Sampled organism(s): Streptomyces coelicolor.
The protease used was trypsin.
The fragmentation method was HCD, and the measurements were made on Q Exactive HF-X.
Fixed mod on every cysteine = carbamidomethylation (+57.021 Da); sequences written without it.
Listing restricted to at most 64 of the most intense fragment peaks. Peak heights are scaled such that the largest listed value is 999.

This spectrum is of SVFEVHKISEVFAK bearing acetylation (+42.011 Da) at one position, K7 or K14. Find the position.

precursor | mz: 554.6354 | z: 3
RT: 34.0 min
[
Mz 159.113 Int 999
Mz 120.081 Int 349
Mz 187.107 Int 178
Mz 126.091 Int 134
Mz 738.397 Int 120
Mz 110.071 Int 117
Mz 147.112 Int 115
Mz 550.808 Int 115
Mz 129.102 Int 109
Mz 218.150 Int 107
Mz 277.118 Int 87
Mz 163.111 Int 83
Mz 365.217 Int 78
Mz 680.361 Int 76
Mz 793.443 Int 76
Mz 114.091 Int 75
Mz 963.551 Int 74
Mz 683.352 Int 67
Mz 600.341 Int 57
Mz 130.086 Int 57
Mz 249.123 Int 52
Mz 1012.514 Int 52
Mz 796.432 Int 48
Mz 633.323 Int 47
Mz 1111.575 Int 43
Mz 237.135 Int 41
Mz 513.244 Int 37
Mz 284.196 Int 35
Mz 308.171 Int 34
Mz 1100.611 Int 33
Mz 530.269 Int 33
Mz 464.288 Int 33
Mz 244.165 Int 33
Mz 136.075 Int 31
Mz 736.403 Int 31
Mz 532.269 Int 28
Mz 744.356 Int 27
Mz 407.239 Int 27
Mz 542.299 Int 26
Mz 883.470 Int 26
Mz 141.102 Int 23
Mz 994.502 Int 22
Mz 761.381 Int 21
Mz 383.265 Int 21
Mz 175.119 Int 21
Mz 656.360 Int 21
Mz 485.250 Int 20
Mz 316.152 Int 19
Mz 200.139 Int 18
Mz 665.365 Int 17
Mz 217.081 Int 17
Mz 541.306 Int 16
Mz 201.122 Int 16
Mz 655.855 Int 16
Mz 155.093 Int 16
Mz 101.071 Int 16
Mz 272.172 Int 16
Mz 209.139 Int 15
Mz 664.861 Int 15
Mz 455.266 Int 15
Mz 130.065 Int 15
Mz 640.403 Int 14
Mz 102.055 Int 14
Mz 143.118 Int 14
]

Result: site K7, SVFEVHK[Acetyl]ISEVFAK. y(1) at 147.112, y(2) at 218.150 and y(3) at 365.217 will fit K7 but will not fit K14.

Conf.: high, 99%
Matched peaks:
147.112 → y(1)
218.150 → y(2)
365.217 → y(3)
464.288 → y(4)
680.361 → y(6)
793.443 → y(7)
963.551 → y(8)
1100.611 → y(9)
550.808 → y(9)++
600.341 → y(10)++
664.861 → y(11)++
738.397 → y(12)++
187.107 → b(2)
129.102 → y(1)-H2O
130.086 → y(1)-NH3
200.139 → y(2)-H2O
201.122 → y(2)-NH3
542.299 → y(9)-NH3++
655.855 → y(11)-H2O++
159.113 → a(2)
209.139 → int. VH-CO
217.081 → int. SE
237.135 → int. VH
249.123 → int. FE-CO
277.118 → int. FE
284.196 → int. K[Acetyl]I
308.171 → int. HK[Acetyl]
316.152 → int. SEV
407.239 → int. VHK[Acetyl]
513.244 → int. FEVH
102.055 → imm. E
110.071 → imm. H
120.081 → imm. F
126.091 → imm. K(ac)-NH3
143.118 → imm. K(ac)
656.360 → y(11)-H2O++ 13C
665.365 → y(11)++ 13C